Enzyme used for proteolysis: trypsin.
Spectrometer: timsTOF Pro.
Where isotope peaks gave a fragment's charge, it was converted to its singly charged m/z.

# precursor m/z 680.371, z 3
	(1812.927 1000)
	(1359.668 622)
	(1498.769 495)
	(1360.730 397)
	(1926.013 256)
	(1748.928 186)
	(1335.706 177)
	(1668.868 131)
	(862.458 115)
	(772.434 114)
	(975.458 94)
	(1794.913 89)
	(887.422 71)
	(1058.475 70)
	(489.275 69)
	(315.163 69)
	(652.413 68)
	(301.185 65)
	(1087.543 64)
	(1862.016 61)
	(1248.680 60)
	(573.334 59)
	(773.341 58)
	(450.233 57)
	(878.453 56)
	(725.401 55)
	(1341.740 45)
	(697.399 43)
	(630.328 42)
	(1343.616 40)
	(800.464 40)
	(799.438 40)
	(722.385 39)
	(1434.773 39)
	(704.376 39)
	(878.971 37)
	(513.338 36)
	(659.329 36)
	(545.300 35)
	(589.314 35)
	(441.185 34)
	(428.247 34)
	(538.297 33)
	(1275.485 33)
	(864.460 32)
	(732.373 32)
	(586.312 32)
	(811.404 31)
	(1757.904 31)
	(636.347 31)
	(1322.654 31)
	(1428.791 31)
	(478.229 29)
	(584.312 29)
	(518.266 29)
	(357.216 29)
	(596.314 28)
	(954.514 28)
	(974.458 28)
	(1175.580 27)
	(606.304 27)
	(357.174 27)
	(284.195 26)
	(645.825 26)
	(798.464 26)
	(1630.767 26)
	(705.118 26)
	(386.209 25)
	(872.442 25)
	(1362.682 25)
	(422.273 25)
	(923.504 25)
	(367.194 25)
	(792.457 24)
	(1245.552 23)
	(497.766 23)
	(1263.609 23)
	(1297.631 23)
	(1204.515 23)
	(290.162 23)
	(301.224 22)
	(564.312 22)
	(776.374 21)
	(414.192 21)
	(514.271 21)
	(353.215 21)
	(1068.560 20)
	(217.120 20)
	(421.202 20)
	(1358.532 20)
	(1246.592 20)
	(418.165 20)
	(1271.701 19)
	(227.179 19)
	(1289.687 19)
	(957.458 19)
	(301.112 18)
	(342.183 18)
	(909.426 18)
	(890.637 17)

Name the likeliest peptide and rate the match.
ILGSGIYSSSVLHGM[+15.9949]VFKK
Est. probability: 0.99
Also possible: none

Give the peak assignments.
- 227.179: b2+
- 284.195: b3+
- 315.163: internal-LGSG
- 353.215: b4-H2O+
- 422.273: y3+
- 428.247: b5+
- 725.401: y6+
- 798.464: y7-CH4SO+
- 862.458: y7+
- 878.453: b9+
- 954.514: y18-H2O++
- 1248.680: y11+
- 1271.701: y12-CH4SO+
- 1335.706: y12+
- 1434.773: y13-CH4SO+
- 1498.769: y13+
- 1668.868: y15+
- 1748.928: y17-CH4SO+
- 1794.913: y17-H2O+
- 1812.927: y17+
- 1862.016: y18-CH4SO+
- 1926.013: y18+

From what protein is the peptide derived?
T-complex protein 1 subunit theta (Cct8, P42932), residues 207 to 225.

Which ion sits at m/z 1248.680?
You are looking at y11+ at m/z 1248.680, which corresponds to the last 11 residues (SSVLHGMVFKK), charge 1+.

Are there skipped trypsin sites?
Yes, 1; the enzyme did not cut after K18.